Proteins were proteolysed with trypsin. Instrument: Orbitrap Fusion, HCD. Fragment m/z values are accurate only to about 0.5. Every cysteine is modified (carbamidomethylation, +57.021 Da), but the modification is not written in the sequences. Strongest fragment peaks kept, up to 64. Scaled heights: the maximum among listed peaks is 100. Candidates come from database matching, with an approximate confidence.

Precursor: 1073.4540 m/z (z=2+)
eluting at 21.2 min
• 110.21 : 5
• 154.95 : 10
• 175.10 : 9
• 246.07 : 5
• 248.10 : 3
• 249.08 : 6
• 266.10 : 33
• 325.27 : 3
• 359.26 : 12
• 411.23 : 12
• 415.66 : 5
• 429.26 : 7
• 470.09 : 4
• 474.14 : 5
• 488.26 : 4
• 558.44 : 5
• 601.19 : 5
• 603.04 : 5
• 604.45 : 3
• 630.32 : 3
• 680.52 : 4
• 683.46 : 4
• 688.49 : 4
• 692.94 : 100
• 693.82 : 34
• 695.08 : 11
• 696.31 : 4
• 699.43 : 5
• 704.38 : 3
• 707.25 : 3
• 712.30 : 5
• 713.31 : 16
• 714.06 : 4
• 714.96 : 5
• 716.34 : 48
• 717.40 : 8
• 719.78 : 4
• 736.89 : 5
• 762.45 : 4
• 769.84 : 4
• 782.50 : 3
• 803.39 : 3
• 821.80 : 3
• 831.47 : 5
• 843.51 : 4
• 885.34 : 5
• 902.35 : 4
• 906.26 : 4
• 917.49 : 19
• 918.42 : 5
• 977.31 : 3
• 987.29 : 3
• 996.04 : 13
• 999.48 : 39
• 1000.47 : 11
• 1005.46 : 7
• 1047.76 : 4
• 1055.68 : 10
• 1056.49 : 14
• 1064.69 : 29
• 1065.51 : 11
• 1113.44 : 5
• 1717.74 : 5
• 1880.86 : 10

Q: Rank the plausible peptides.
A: HQYSGCENGNPADNQDIAR
ID confidence: 99%

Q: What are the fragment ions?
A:
- 175.10: y(1)
- 246.07: y(2)
- 359.26: y(3)
- 474.14: y(4)
- 716.34: y(6)
- 831.47: y(7)
- 902.35: y(8)
- 999.48: y(9)
- 1113.44: y(10)
- 1717.74: y(16)
- 1880.86: y(17)
- 266.10: b(2)
- 429.26: b(3)
- 699.43: y(6)-NH3
- 996.04: y(18)-H2O^2
- 248.10: b(2)-H2O
- 249.08: b(2)-NH3
- 411.23: b(3)-H2O
- 488.26: a(4)
- 1064.69: precursor-H2O^2
- 717.40: y(6)+i
- 1000.47: y(9)+i

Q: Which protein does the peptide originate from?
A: Glutathione-dependent formaldehyde dehydrogenase (N4G62_01635, A0ABU5LLC0, Sphingomonas sanguinis), residues 98 to 116; it is shared, with other genes numbering 3.

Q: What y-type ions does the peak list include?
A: y1, y2, y3, y4, y6, y7, y8, y9, y10, y16 and y17.

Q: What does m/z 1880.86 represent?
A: The peak at m/z 1880.86 is y(17): the last 17 residues (YSGCENGNPADNQDIAR), charge 1+.